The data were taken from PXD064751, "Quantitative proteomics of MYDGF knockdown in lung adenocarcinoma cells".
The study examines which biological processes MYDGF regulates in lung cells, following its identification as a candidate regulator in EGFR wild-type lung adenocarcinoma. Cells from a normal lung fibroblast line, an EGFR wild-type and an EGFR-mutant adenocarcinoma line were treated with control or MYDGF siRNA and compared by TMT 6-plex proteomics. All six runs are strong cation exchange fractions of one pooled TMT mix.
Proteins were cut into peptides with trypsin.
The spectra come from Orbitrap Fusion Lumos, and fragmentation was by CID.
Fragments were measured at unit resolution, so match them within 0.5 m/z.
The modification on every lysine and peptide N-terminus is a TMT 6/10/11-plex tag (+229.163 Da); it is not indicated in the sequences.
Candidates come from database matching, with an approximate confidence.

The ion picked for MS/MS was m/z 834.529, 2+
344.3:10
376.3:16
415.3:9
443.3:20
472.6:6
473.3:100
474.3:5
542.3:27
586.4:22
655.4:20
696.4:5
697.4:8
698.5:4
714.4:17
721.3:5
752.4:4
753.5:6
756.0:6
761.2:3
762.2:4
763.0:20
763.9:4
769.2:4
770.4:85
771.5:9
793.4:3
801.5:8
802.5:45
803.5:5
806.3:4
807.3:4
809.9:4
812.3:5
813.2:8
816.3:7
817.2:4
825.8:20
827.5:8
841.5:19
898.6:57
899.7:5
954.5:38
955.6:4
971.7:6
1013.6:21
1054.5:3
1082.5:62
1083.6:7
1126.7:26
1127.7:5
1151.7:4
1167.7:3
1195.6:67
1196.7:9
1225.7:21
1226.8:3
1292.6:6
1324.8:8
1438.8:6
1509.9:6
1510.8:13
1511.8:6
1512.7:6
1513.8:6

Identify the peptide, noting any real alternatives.
1) NVVLDALQLPK [0.99]

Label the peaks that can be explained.
376.3 (y1) | 473.3 (y2) | 586.4 (y3) | 714.4 (y4) | 827.5 (y5) | 898.6 (y6) | 1013.6 (y7) | 1126.7 (y8) | 1225.7 (y9) | 1324.8 (y10) | 344.3 (b1) | 443.3 (b2) | 542.3 (b3) | 655.4 (b4) | 770.4 (b5) | 841.5 (b6) | 954.5 (b7) | 1082.5 (b8) | 1195.6 (b9) | 1292.6 (b10) | 696.4 (y4-H2O) | 697.4 (y4-NH3) | 752.4 (b5-H2O) | 753.5 (b5-NH3) | 415.3 (a2) | 1054.5 (a8) | 1167.7 (a9) | 825.8 (precursor-H2O^2+) | 474.3 (y2 isotope) | 698.5 (y4-NH3 isotope) | 771.5 (b5 isotope) | 899.7 (y6 isotope) | 955.6 (b7 isotope) | 1083.6 (b8 isotope) | 1127.7 (y8 isotope) | 1196.7 (b9 isotope) | 1226.8 (y9 isotope)